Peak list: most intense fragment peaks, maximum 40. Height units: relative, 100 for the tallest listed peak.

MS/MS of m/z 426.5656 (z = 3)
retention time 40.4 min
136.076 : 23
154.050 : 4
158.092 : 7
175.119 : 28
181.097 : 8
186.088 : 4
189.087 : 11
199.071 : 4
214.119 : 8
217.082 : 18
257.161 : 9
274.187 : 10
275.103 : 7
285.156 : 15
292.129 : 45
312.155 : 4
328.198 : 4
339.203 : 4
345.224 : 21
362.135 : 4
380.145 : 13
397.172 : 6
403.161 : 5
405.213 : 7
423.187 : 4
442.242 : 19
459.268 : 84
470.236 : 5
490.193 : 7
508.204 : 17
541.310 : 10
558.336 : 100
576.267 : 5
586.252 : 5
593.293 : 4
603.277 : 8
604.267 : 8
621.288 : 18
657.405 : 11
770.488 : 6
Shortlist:
#1 SEYQLVVNAVR	0.99
PTMs: none; Intensity explained: 90%; Cleavages seen: 9 of 10; Order not fixed by the main ion series: S1-E2
Annotation:
- immonium Y, 136.076
- y(1)-NH3+, 158.092
- y(1)+, 175.119
- int NA, 186.088
- a(2)+, 189.087
- b(2)-H2O+, 199.071
- int VN, 214.119
- b(2)+, 217.082
- y(2)-NH3+, 257.161
- y(2)+, 274.187
- int VNA, 285.156
- int YQ, 292.129
- y(3)-NH3+, 328.198
- y(3)+, 345.224
- b(3)-H2O+, 362.135
- b(3)+, 380.145
- int YQL, 405.213
- y(4)-NH3+, 442.242
- y(4)+, 459.268
- b(4)-H2O+, 490.193
- b(4)+, 508.204
- y(5)-NH3+, 541.310
- y(5)+, 558.336
- a(5)+, 593.293
- b(5)-H2O+, 603.277
- b(5)-NH3+, 604.267
- b(5)+, 621.288
- y(6)+, 657.405
- y(7)+, 770.488

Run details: Species of origin: Homo sapiens. enzyme=trypsin. The fragmentation method was HCD.